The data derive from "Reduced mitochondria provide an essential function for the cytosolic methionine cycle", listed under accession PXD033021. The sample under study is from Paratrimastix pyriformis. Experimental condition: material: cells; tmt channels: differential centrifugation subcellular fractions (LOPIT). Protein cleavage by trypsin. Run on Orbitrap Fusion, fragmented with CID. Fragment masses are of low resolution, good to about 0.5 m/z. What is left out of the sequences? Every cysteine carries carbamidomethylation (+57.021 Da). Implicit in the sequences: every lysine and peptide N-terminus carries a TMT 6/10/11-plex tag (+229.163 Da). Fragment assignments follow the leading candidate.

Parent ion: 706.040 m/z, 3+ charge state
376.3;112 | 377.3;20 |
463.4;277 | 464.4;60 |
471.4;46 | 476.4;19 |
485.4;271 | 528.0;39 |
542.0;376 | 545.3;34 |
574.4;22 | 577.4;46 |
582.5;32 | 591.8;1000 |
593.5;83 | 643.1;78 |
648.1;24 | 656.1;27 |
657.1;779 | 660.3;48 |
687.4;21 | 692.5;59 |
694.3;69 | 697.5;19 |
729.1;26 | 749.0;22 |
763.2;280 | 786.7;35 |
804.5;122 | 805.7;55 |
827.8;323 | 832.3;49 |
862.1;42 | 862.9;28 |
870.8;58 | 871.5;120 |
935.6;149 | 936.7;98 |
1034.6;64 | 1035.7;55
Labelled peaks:
mz,ion
376.3,y1 +K
463.4,y2 +S
804.5,y5 +VIE
935.6,y6 +M
1034.6,y7 +V
643.1,y9²⁺ +HL
729.1,y11²⁺ +GD
545.3,b3 +AED
660.3,b4 +D
832.3,b6 +GD
485.4,b7²⁺ +H
542.0,b8²⁺ +L
591.8,b9²⁺ +V
657.1,b10²⁺ +M
763.2,b12²⁺ +VI
827.8,b13²⁺ +E
687.4,y4-H2O
377.3,y1+i
464.4,y2+i
936.7,y6+i
Peptide call: AEDDGDHLVMVIESK [almost certain]
Chemical formula: C85[13C]8H152N20[15N]2O31S; Monoisotopic mass: 2115.0924 Da; Intensity explained: 82%; Bond coverage: 10 of 14; Species: Paratrimastix pyriformis